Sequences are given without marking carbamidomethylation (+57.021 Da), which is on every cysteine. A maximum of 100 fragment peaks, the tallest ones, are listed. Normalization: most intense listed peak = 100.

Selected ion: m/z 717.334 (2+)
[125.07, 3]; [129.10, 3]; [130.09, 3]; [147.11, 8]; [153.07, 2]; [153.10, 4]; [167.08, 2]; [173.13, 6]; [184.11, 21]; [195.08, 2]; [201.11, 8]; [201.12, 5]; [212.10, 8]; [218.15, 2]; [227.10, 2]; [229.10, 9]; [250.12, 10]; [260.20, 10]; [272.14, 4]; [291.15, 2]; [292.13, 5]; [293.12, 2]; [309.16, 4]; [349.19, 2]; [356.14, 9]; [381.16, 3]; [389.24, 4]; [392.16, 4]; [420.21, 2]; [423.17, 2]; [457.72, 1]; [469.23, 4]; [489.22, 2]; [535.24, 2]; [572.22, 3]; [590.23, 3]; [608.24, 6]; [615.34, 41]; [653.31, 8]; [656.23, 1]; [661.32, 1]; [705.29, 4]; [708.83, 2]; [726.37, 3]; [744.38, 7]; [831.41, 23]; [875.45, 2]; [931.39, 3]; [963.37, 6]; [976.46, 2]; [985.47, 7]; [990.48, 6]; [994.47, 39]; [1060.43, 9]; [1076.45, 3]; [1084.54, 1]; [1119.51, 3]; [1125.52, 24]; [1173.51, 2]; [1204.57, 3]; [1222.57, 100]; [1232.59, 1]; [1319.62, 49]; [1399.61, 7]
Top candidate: NPPMYSEPEEIK
Confidence: 99%
Mods: none
Formula: C63H96N14O22S
Explained intensity: 78%
Bond coverage: 10 of 11
Observed mass: 1432.653 Da
Assigned peaks: {"129.10": "y1-H2O", "130.09": "y1-NH3", "147.11": "y1", "184.11": "a2", "195.08": "b2-NH3", "201.11": "int. PM-CO", "212.10": "b2", "227.10": "int. EP", "229.10": "int. PM", "260.20": "y2", "291.15": "b3-H2O", "292.13": "b3-NH3", "309.16": "b3", "356.14": "int. EPE", "389.24": "y3", "392.16": "int. PMY", "423.17": "b4-NH3", "469.23": "int. PEEI", "489.22": "int. PPMY", "608.24": "int. PMYSE", "615.34": "y5", "705.29": "int. PPMYSE", "708.83": "parent-NH3(2+)", "726.37": "y6-H2O", "744.38": "y6", "831.41": "y7", "976.46": "y8-H2O", "994.47": "y8", "1125.52": "y9", "1204.57": "y10-H2O", "1222.57": "y10", "1319.62": "y11"}

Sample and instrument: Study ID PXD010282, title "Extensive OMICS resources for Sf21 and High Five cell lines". Species listed for the study: Spodoptera frugiperda and Trichoplusia ni. Conditions of this sample: strain: High Five; material: cells; extract: tryptic peptides, high pH reversed-phase prefractionated; method: MaxQuant Andromeda peak list, HCD FTMS. Digested with trypsin. Note that fragments of known charge are reported as if singly charged.